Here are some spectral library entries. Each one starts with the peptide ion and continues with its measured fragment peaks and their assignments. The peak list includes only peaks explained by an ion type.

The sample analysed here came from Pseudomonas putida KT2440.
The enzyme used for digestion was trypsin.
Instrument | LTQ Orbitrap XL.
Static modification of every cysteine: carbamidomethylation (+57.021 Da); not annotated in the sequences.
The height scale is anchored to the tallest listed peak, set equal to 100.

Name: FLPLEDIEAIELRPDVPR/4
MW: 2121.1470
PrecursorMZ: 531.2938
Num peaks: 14
175.119 18 y1
183.149 30 internal-LP-CO
211.145 5 internal-LP
233.165 51 a2
371.239 52 y3
426.757 50 y7++
455.212 72 internal-PLED
491.279 35 y8++
547.819 49 y9++
583.337 100 y10++
647.856 66 y11++
704.408 11 y12++
761.919 10 y13++
826.434 24 y14++
Estimated probability: 0.99

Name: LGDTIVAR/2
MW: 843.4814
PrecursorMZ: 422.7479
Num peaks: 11
72.081 14 imm V
86.097 100 imm L/I
143.118 8 a2
171.112 14 b2
175.119 11 y1
286.138 3 b3
345.223 12 y3
458.309 9 y4
559.356 12 y5
674.381 14 y6
731.404 29 y7
Estimated probability: 0.99